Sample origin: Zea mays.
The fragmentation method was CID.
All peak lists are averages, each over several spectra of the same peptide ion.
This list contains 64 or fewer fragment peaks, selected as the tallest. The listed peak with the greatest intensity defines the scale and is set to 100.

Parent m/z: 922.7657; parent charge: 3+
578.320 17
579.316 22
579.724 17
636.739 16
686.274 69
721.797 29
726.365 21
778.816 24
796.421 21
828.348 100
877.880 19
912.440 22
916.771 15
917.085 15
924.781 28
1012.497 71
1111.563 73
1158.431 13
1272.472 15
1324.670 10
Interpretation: SGGGGGGGGGGGGGGSGGANVANVVTDAFFNGIK
Certainty: possible, 60%
Annotation: 578.320 (y5) | 796.421 (y7) | 1012.497 (y9) | 1111.563 (y10) | 1158.431 (b19) | 1272.472 (b20) | 1324.670 (y12)